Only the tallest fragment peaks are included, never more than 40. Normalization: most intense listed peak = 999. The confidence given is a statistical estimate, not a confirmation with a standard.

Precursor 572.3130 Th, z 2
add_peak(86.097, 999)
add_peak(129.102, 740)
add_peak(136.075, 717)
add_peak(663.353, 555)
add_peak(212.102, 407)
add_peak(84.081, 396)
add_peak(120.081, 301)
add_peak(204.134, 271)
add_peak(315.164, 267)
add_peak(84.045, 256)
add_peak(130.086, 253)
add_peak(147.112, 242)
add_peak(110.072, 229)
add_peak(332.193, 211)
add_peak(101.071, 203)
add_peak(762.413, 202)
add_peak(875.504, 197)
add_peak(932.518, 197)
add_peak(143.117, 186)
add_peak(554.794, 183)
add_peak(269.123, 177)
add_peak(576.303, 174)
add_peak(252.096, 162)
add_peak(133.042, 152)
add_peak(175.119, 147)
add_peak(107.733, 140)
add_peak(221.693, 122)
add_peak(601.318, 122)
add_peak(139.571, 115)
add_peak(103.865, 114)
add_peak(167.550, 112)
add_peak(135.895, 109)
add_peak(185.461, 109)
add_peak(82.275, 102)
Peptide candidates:
1) NPGLVSMIQGK (prob. 0.99)
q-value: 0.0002
Protein: Nucleosome assembly protein (ASPBRDRAFT_659363, A0A1L9UAT6)
Protein positions: 60-70
Observed mass: 1142.611 Da
Assigned peaks:
147.11	y_1 +K
204.13	y_2 +G
332.19	y_3 +Q
663.35	y_6 +SMI
762.41	y_7 +V
875.50	y_8 +L
932.52	y_9 +G
212.10	b_2 +NP
269.12	b_3 +G
129.10	y_1-H2O
130.09	y_1-NH3
315.16	y_3-NH3
252.10	b_3-NH3
84.05	Imm-Q-NH3
84.08	Imm-K-NH3
86.10	Imm-L/I
101.07	Imm-Q

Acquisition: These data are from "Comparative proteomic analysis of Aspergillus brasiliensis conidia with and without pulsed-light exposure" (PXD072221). Sample: Aspergillus brasiliensis CBS 101740. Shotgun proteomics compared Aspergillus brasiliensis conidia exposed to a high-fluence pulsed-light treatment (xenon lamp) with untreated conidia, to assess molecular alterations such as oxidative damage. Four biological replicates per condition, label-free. Experimental condition: strain: CBS 101740; material: conidia; treatment: untreated control; dose: 0 J/cm2. The peptides result from digestion with trypsin. Acquired on Q Exactive HF.